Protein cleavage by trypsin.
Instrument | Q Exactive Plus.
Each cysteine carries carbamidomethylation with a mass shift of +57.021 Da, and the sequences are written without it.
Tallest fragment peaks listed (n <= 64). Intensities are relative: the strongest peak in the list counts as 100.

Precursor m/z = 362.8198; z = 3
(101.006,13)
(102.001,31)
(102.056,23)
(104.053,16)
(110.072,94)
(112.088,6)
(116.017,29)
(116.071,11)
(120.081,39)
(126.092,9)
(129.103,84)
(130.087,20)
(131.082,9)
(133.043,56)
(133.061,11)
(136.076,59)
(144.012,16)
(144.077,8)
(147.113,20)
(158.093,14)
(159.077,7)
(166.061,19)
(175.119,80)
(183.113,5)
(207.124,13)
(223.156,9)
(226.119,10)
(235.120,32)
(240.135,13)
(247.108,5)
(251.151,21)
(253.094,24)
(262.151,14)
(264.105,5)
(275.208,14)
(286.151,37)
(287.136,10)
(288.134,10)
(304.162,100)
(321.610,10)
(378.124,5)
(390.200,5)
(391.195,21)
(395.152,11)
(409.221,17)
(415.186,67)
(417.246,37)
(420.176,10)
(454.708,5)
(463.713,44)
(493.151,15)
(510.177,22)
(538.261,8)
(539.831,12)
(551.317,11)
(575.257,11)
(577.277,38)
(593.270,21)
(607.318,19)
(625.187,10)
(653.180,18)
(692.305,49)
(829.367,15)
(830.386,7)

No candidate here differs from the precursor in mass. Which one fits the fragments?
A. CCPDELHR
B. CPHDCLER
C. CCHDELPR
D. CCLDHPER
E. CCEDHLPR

Option B. Ion matches (b and y): 2 for A, 10 for B, 2 for C, 3 for D and 2 for E.

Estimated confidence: near certain, 99%
Identified fragments: 175.119 y1, 304.162 y2, 417.246 y3, 577.277 y4, 692.305 y5, 829.367 y6, 415.186 y6(2+), 463.713 y7(2+), 395.152 b3, 510.177 b4, 158.093 y1-NH3, 286.151 y2-H2O, 287.136 y2-NH3, 454.708 y7-H2O(2+), 133.043 a1, 207.124 internal-PH-CO, 235.120 internal-PH, 253.094 internal-HD, 102.056 imm(E), 110.072 imm(H), 112.088 imm(R-NH3)